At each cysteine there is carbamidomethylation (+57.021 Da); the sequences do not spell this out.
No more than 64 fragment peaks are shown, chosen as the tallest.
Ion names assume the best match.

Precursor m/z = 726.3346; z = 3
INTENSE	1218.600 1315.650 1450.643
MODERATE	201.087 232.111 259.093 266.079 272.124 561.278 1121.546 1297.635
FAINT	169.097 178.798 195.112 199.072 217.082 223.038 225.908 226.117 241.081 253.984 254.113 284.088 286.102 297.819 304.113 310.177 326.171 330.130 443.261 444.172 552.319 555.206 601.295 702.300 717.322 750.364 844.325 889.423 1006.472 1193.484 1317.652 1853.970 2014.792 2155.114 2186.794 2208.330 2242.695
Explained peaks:
310.177,y(2) +YK
552.319,y(4) +NK
1121.546,y(9)
561.278,y(9)(2+)
1218.600,y(10) +P
1315.650,y(11) +P
272.124,b(3) +AAE
1006.472,y(8)-H2O
601.295,y(10)-NH3(2+)
1297.635,y(11)-H2O
254.113,b(3)-H2O
844.325,b(9)-H2O
169.097,int(AP)
195.112,int(PP)
199.072,int(ES-H2O)
201.087,int(AE)
217.082,int(ES)
241.081,int(EE-H2O)
259.093,int(EE)
286.102,int(ESS-H2O)
304.113,int(ESS)
326.171,int(PVE)
330.130,int(AEE)
Peptide call: AAEESSESAPPPVEDENKYK 0.90
Elemental formula: C92H141N23O38 | Calculated mass: 2175.9808 Da | Backbone bonds with an ion: 6 of 19 | Protein: Sarcoplasmic reticulum histidine-rich calcium-binding protein (NEMVEDRAFT_v1g232294, A7RUU1) | Stretches of unproven order: A1-E3, E4-A9, P12-E16, N17-K18, Y19-K20

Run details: Biological source: Nematostella vectensis. The digest was prepared with trypsin. MS instrument: Q Exactive. Fragment peaks have been charge-reduced to 1+ wherever their charge could be determined.